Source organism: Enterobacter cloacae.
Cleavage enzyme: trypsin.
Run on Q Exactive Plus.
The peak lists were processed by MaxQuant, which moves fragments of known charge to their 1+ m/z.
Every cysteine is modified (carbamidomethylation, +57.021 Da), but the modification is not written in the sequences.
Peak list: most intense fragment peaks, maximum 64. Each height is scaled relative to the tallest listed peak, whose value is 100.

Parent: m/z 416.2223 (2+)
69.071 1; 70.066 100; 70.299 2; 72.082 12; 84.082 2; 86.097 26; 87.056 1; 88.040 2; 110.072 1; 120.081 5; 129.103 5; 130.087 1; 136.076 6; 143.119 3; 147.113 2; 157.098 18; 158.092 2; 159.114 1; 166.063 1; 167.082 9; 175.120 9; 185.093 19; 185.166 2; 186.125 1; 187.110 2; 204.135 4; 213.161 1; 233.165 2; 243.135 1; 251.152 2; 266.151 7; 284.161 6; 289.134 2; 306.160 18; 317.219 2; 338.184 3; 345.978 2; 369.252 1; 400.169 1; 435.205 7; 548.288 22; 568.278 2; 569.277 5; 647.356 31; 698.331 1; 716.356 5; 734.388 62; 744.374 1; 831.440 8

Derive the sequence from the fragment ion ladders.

The neutral mass calculated from the precursor m/z 416.2223 and charge 2+ is 830.430 Da.

Here is the y series, read from the C-terminus and starting from water plus a proton (19.018):
y1 175.120: +156.102 = R
y2 306.160: +131.040 = M
y3 435.205: +129.045 = E
y4 548.288: +113.083 = L/I
y5 647.356: +99.068 = V
y6 734.388: +87.032 = S
The gap from the last y ion to the whole peptide (MH+) is 97.05, which corresponds to P

With a proton (1.007) as the starting point, the b ladder from the N-terminus reads:
b2 185.093: +184.086 = a gap that fits P + S (order open)
b3 284.161: +99.068 = V

Peptide: PSVIEMR | calculated mass: 830.432 Da. The masses do not tell L from I, so that choice is not read from the ladders.

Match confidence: 99%
Peaks accounted for: 70.066 is imm. P; 72.082 is imm. V; 86.097 is imm. L/I; 157.098 is a2; 158.092 is y1-NH3; 159.114 is internal-SV-CO; 167.082 is b2-H2O; 175.120 is y1; 185.093 is b2; 185.166 is internal-VI-CO; 187.110 is internal-SV; 213.161 is internal-VI; 243.135 is internal-IE; 266.151 is b3-H2O; 284.161 is b3; 289.134 is y2-NH3; 306.160 is y2; 435.205 is y3; 548.288 is y4; 647.356 is y5; 734.388 is y6; 831.440 is precursor